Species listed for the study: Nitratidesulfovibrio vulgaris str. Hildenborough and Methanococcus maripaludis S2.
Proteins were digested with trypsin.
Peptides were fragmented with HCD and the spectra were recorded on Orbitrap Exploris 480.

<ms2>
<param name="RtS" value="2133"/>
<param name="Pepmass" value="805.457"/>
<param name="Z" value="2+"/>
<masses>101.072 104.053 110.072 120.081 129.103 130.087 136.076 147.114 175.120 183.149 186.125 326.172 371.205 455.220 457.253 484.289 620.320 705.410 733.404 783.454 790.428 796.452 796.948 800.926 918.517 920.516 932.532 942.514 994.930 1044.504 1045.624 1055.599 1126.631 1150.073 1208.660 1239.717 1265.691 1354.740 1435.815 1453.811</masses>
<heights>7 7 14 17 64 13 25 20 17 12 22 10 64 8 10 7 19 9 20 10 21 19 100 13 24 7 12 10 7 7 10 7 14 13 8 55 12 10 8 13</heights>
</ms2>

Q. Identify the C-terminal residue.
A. Arginine, written R.

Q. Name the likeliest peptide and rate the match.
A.
- RVDIALTYIYGIGR, 90%

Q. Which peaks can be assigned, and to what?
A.
- y1, 175.120
- y8, 942.514
- y9, 1055.599
- y10, 1126.631
- y11, 1239.717
- y12, 1354.740
- y13, 1453.811
- b3, 371.205
- b4, 484.289
- b8, 932.532
- b9, 1045.624
- b10, 1208.660
- b11, 1265.691
- b13, 1435.815
- precursor-18(2+), 796.452
- precursor-17(2+), 796.948
- Imm-Y, 136.076

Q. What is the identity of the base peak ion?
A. The m/z 796.948 peak is precursor-17(2+), meaning the whole peptide after loss of ammonia.

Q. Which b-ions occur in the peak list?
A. b3, b4, b8, b9, b10, b11 and b13.

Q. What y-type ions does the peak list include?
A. y1, y8, y9, y10, y11, y12 and y13.